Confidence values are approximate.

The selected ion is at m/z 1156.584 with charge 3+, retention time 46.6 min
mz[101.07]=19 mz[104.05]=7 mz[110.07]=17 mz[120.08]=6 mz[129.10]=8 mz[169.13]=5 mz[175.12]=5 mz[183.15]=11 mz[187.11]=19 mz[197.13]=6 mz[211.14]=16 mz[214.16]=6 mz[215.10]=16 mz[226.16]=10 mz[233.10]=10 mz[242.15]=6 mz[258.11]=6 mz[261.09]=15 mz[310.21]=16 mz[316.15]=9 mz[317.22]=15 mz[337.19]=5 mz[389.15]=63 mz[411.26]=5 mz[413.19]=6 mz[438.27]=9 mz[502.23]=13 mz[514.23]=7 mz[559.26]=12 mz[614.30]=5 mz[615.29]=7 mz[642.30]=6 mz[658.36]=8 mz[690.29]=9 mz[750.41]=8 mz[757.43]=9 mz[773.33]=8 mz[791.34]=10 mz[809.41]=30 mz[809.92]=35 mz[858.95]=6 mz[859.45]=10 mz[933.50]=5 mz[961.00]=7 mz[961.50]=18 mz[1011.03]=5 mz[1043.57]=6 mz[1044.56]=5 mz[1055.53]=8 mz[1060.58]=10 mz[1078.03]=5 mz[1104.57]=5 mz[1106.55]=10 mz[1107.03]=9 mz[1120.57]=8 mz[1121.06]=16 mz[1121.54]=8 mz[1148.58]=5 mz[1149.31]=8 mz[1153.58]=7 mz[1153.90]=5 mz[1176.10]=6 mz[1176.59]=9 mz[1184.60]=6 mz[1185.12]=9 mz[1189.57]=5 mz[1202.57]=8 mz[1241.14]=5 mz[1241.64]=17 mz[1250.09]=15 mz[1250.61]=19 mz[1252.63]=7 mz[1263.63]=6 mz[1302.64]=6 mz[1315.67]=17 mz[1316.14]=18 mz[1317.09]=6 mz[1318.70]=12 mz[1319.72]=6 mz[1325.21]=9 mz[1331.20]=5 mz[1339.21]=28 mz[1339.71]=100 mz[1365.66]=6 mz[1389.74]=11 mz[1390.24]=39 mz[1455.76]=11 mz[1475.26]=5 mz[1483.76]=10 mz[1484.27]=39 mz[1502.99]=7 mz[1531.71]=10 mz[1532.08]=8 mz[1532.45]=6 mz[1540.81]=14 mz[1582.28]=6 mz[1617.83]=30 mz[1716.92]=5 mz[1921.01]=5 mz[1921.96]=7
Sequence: MEQLGMTPVLQGYVGFVPSDFQENVRIDGLK, secure
Share of listed intensity explained: 39%
Bonds covered: 15 of 30
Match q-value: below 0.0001
Protein's organism: Akkermansia muciniphila
Neutral mass: 3466.730 Da
Order not fixed by the main ion series: M1-E2, P8-V9, G12-V14, G15-F16, P18-D20, F21-Q22, E23-D28, G29-K31
Fragment ions:
mz,ion
101.07,immonium Q
104.05,immonium M
120.08,immonium F
129.10,y1-H2O
233.10,a2
261.09,b2
310.21,internal-PVL
317.22,y3
389.15,b3
411.26,internal-TPVL
438.27,internal-PVLQ
502.23,b4
559.26,b5
658.36,internal-PVLQGY
690.29,b6
773.33,b7-H2O
791.34,b7
809.41,y14++
809.92,y14++ isotope
858.95,y15++
859.45,y15++ isotope
961.00,y17++
1043.57,y9
1120.57,y20++
1176.10,y21-NH3++
1176.59,y21-NH3++ isotope
1184.60,y21++
1241.14,y22++
1318.70,y11
1339.21,y24++
1389.74,y25++
1475.26,y27-NH3++
1483.76,y27++
1617.83,y14
1716.92,y15
1921.01,y17

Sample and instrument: The biological material was derived from Akkermansia muciniphila ATCC BAA-835. Protein digestion was performed with trypsin. Acquisition: HCD on Orbitrap Exploris 480.